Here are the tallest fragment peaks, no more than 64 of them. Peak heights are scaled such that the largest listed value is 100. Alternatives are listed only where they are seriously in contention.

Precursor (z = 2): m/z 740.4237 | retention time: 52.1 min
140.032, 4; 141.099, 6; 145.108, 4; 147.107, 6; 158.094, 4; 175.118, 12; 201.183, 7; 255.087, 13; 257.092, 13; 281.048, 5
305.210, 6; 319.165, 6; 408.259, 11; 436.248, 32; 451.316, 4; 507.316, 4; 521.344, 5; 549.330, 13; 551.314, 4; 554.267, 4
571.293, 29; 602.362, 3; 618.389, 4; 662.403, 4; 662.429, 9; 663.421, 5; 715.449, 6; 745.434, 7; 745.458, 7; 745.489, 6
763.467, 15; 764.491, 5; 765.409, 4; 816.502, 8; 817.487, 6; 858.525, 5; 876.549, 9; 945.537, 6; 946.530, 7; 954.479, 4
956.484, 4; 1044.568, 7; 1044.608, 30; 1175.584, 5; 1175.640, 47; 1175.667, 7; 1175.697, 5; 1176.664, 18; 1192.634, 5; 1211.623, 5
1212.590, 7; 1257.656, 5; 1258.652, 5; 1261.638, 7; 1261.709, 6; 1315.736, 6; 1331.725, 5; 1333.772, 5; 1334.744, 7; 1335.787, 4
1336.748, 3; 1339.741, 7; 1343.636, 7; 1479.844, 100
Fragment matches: y1 +R (175.118) | y5 (602.362) | y6 +L (715.449) | y7 +T (816.502) | y8 +E (945.537) | y9 +V (1044.608) | b1 +[iTRAQ8plex]-M (436.248) | b4 +VET (765.409) | b8 (1192.634) | y1-NH3 (158.094) | b8-NH3 (1175.640) | a1 (408.259) | prec (1479.844) | whole tag (305.210)
Shortlist:
#1 [iTRAQ8plex]-MVETLSNLLR (99%)
Modified residues: an iTRAQ 8-plex tag on the N-terminus
Chemical formula: C57[13C]7H114N17[15N]O19S
Theoretical neutral mass: 1478.8434 Da
Precursor mass error: -7.1 ppm
Explained intensity: 44%
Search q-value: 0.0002
From protein: DNA ligase 1 (Lig1, P37913)
Position in protein: 306-315
Organism: Mus musculus
Observed mass: 1478.833 Da

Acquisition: The material is from Mus musculus. An isogenic pair of normal and Ras-transformed NIH-3T3 mouse fibroblasts was used to test how three chemically different Hsp90 inhibitors (geldanamycin, PU-H71, pochoxime A) change the proteome, and whether transformed cells are more sensitive. Cells were treated at IC25 doses or with DMSO for 24 h, and the eight conditions were multiplexed with iTRAQ 8-plex in three biological experiments, each fractionated before LC-MS/MS. Sample conditions: material: cultured fibroblast cells; time: 24 h treatment; medium: DMEM with 10% fetal bovine serum; mixed in run: normal NIH-3T3 and Ras-transformed NIH-3T3 cells treated with vehicle (DMSO), geldanamycin, PU-H71 or pochoxime A. Digestion was done with trypsin. Acquisition instrument: TripleTOF 5600.